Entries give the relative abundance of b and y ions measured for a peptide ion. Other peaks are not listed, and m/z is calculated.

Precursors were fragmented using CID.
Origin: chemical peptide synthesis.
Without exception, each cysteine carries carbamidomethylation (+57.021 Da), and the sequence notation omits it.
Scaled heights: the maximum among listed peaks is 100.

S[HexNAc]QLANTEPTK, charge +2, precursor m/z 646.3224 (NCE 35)
248.1605 / 2% (y2)
345.2133 / 47% (y3)
419.1772 / 5% (b2)
437.2375 / 2% (y8++)
474.2558 / 16% (y4)
501.2667 / 1% (y9++)
532.2613 / 16% (b3)
575.3035 / 12% (y5)
603.2985 / 6% (b4)
689.3464 / 33% (y6)
717.3414 / 2% (b5)
760.3835 / 73% (y7)
818.3890 / 1% (b6)
873.4677 / 100% (y8)
947.4316 / 7% (b7)

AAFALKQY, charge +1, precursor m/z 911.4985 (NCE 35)
290.1499 / 9% (b3)
310.1397 / 2% (y2)
361.1870 / 21% (b4)
438.2347 / 14% (y3)
474.2711 / 48% (b5)
551.3188 / 8% (y4)
602.3661 / 15% (b6)
622.3559 / 5% (y5)
730.4246 / 100% (b7)
769.4243 / 10% (y6)

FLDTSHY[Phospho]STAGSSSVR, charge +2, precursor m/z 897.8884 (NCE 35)
261.1598 / 1% (b2)
274.1874 / 2% (y2)
361.2194 / 6% (y3)
376.1867 / 6% (b3)
426.2145 / 1% (y9++)
448.2514 / 13% (y4)
477.2344 / 5% (b4)
535.2834 / 14% (y5)
564.2664 / 5% (b5)
592.3049 / 61% (y6)
602.2396 / 2% (b10++)
616.2588 / 44% (y11++)
659.7748 / 33% (y12++)
663.3420 / 40% (y7)
674.2663 / 3% (b12++)
701.3253 / 41% (b6)
710.2986 / 91% (y13++)
761.2983 / 2% (b14++)
764.3897 / 36% (y8)
767.8121 / 100% (y14++)
810.8325 / 4% (b15++)
824.3541 / 21% (y15++)
851.4218 / 96% (y9)
944.3550 / 41% (b7)
1031.3870 / 15% (b8)
1094.4514 / 88% (y10)
1132.4347 / 10% (b9)
1203.4718 / 29% (b10)
1231.5103 / 53% (y11)
1260.4933 / 13% (b11)
1318.5424 / 30% (y12)
1347.5253 / 6% (b12)
1419.5900 / 8% (y13)
1434.5574 / 4% (b13)
1534.6169 / 10% (y14)
1620.6577 / 4% (b15)

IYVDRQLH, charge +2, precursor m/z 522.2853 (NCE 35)
156.0768 / 18% (y1)
269.1608 / 4% (y2)
277.1547 / 24% (b2)
324.1792 / 2% (b5++)
334.6774 / 2% (y5++)
376.2231 / 5% (b3)
384.2116 / 36% (y6++)
397.2194 / 5% (y3)
444.7505 / 13% (b7++)
465.7432 / 35% (y7++)
491.2500 / 22% (b4)
553.3205 / 27% (y4)
647.3511 / 4% (b5)
668.3475 / 29% (y5)
767.4158 / 69% (y6)
775.4097 / 16% (b6)
888.4938 / 100% (b7)
930.4792 / 5% (y7)